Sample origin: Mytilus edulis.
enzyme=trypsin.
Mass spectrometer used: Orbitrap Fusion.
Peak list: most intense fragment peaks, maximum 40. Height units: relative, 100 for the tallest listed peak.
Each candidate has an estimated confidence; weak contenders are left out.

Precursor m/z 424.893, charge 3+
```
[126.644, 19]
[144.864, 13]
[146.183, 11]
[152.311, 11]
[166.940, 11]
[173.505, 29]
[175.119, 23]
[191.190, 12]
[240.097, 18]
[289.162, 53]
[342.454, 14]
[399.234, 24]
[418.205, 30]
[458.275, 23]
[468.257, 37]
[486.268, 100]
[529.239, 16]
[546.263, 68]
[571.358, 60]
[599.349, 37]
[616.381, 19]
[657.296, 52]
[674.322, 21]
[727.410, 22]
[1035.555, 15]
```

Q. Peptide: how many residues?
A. The peptide has 10 residues.

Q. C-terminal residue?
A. R (arginine).

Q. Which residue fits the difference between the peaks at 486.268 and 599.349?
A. The two peaks differ by 113.081; this matches leucine or isoleucine (L/I), residue mass 113.084.

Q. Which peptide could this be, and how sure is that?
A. RIESLQQENR
Chance of being right: 99%
Close rivals: none

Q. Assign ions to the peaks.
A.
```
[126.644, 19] [?]
[144.864, 13] [?]
[146.183, 11] [?]
[152.311, 11] [?]
[166.940, 11] [?]
[173.505, 29] [?]
[175.119, 23] [y1]
[191.190, 12] [?]
[240.097, 18] [?]
[289.162, 53] [y2]
[342.454, 14] [?]
[399.234, 24] [b3]
[418.205, 30] [y3]
[458.275, 23] [a4]
[468.257, 37] [b4-H2O]
[486.268, 100] [b4]
[529.239, 16] [y4-NH3]
[546.263, 68] [y4]
[571.358, 60] [a5]
[599.349, 37] [b5]
[616.381, 19] [?]
[657.296, 52] [y5-NH3]
[674.322, 21] [y5]
[727.410, 22] [b6]
[1035.555, 15] [?]
```

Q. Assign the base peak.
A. Assignment for m/z 486.268: b4, i.e. the first 4 residues (RIES), charge 1+.

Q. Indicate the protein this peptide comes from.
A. CCDC6 (MEDL_52665, A0A8S3UD39), residues 35 to 44.

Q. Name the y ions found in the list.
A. y1, y2, y3, y4 and y5.

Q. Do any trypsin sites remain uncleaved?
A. The count is 1, after R1.